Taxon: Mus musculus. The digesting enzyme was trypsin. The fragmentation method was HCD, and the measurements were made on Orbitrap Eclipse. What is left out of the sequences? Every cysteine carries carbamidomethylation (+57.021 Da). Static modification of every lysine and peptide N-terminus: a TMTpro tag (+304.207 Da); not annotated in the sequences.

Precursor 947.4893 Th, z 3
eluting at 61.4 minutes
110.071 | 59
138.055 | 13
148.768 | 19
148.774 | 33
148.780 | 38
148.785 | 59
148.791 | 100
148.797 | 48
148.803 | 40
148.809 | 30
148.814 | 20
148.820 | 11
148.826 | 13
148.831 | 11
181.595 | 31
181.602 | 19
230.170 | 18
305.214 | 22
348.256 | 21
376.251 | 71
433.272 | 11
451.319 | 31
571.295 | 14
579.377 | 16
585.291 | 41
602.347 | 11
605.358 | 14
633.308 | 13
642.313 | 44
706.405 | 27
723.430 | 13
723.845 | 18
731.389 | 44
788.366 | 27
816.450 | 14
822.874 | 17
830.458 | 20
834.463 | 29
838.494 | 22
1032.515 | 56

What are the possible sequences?
APEEVSDHNYESIQVTSAQK - confident, 99%

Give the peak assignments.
{"110.071": "H immonium", "305.214": "intact tag", "348.256": "a1", "376.251": "b1", "451.319": "y1", "579.377": "y2", "585.291": "b8 2+", "602.347": "b3", "633.308": "b9-H2O 2+", "642.313": "b9 2+", "723.845": "b10 2+", "731.389": "b4", "788.366": "b11 2+", "822.874": "b12-H2O 2+", "830.458": "b5", "838.494": "y5", "1032.515": "b7"}

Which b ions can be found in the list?
b1, b3, b4, b5, b7, b8, b9, b10 and b11.